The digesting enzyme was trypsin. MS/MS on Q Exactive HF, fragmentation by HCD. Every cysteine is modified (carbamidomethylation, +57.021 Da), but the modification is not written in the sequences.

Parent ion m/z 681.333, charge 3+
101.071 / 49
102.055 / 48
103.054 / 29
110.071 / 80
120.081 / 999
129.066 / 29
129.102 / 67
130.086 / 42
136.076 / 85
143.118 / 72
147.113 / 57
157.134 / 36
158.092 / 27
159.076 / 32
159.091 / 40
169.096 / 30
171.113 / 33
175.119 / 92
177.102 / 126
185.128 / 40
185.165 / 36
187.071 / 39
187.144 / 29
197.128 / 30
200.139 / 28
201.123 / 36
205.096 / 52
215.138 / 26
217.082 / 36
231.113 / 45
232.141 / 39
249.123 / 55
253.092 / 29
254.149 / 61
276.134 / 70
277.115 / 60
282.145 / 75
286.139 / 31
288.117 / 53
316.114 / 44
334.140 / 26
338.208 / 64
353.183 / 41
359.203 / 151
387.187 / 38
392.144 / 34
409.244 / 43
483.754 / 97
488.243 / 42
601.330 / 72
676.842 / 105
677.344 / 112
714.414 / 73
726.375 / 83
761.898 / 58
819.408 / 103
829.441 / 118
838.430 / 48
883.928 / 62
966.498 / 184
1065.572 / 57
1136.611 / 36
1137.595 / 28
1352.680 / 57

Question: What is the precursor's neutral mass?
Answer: 2040.977 Da, where the mass equals 3 times (m/z − 1.00728).

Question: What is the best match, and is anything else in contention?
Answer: AGFEDAVSEAVHDILEPSR
P(correct): 99%

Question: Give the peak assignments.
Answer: 120.081 (F immonium) | 966.498 (y8) | 359.203 (y3) | 177.102 (internal-GF-CO) | 829.441 (y7) | 677.344 (y12^2+ 13C) | 676.842 (y12^2+) | 819.408 (y15^2+) | 483.754 (y8^2+) | 175.119 (y1) | 726.375 (y13^2+) | 110.071 (H immonium) | 714.414 (y6) | 601.330 (y5) | 143.118 (internal-AV-CO) | 276.134 (b3) | 883.928 (y16^2+) | 761.898 (y14^2+) | 1352.680 (y12) | 1065.572 (y9) | 288.117 (internal-SEA) | 205.096 (internal-GF) | 101.071 (a2) | 102.055 (E immonium) | 316.114 (internal-EDA) | 488.243 (y4) | 187.071 (internal-DA) | 387.187 (internal-AVSE) | 1136.611 (y10) | 217.082 (internal-SE) | 392.144 (internal-FED) | 171.113 (internal-AV) | 159.076 (internal-DA-CO) | 286.139 (internal-DAV) | 129.066 (b2) | 253.092 (internal-HD) | 158.092 (y1-NH3) | 334.140 (internal-GFE)

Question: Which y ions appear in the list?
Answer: y1, y3, y4, y5, y6, y7, y8, y9, y10, y12, y13, y14, y15 and y16.

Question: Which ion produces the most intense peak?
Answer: m/z 120.081 is labelled F immonium, which refers to the immonium ion of phenylalanine.

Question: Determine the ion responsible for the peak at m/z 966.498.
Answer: mz=966.498; ion=y8; description=the last 8 residues (HDILEPSR), charge 1+